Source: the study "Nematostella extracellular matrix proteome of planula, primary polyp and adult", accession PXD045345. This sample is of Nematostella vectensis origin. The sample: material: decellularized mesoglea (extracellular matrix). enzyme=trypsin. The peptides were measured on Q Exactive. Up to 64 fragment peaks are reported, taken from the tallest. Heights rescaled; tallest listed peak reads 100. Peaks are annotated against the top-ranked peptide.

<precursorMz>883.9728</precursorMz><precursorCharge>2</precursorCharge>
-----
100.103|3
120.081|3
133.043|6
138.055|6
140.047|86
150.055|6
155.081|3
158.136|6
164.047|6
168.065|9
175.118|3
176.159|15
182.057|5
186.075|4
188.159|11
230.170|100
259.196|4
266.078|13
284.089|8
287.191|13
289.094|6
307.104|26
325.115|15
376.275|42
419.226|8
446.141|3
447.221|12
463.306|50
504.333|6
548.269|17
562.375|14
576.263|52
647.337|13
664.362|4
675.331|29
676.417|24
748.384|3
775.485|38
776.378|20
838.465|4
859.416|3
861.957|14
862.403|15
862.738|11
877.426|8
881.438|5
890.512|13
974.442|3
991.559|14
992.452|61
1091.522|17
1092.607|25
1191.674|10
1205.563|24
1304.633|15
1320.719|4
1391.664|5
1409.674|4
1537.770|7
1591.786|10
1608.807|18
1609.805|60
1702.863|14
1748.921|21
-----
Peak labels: 376.28 is y1, 463.31 is y2, 562.38 is y3, 676.42 is y4, 775.49 is y5, 890.51 is y6, 991.56 is y7, 1092.61 is y8, 1191.67 is y9, 1320.72 is y10, 287.19 is b1, 447.22 is b2, 576.26 is b3, 675.33 is b4, 776.38 is b5, 877.43 is b6, 992.45 is b7, 1091.52 is b8, 1205.56 is b9, 1304.63 is b10, 1391.66 is b11, 859.42 is b6-H2O, 974.44 is b7-H2O, 259.20 is a1, 419.23 is a2, 548.27 is a3, 647.34 is a4, 748.38 is a5, 133.04 is imm C(cam), 230.17 is tag ion
Best candidate: [+229.1629]-GC[+57.0215]EVTTDVNVSK[+229.1629], near certain
Modifications: a TMT 6/10/11-plex tag on the N-terminus, carbamidomethylation on C2 and a TMT 6/10/11-plex tag on K12
Mass error: +1.4 ppm
Bond coverage: 11 of 11
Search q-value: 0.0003
Protein match: FERM domain-containing protein (NEMVEDRAFT_v1g212713, A7SIB3)
Position in protein: 387-398
Protein's organism: Nematostella vectensis
Order taken from the database: none